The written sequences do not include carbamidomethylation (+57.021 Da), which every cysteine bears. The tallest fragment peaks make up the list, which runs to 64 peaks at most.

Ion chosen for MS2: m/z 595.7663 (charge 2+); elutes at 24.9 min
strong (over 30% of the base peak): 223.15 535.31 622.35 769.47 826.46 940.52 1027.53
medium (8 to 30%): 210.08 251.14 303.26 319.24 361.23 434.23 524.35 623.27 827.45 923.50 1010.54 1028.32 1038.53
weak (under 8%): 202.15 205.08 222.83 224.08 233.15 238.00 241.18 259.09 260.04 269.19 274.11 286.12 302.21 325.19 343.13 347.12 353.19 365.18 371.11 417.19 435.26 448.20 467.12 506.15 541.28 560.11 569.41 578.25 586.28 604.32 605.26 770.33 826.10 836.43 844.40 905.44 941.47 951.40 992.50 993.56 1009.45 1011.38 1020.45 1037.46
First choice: YSNGFSTMQR [99%]
Mods: none
Elemental formula: C50H75N15O17S
Mass error: -0.5 ppm
Explained intensity: 74%
Bond coverage: 8 of 9
Protein's organism: Homo sapiens
Precursor neutral mass: 1189.518 Da
Stretches of unproven order: Q9-R10
Peaks accounted for: 303.26 y2; 434.23 y3; 535.31 y4; 622.35 y5; 769.47 y6; 826.46 y7; 940.52 y8; 1027.53 y9; 251.14 b2; 365.18 b3; 569.41 b5; 286.12 y2-NH3; 417.19 y3-NH3; 604.32 y5-H2O; 923.50 y8-NH3; 1009.45 y9-H2O; 1010.54 y9-NH3; 233.15 b2-H2O; 347.12 b3-H2O; 223.15 a2; 541.28 a5; 435.26 y3 isotope; 623.27 y5 isotope; 770.33 y6 isotope; 827.45 y7 isotope; 941.47 y8 isotope; 1011.38 y9-NH3 isotope

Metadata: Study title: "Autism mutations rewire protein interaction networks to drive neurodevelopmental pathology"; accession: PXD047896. Sample origin: Homo sapiens. The digest was prepared with trypsin. Frag. method: HCD. Low-resolution MS/MS; allow 0.5 m/z on fragment masses.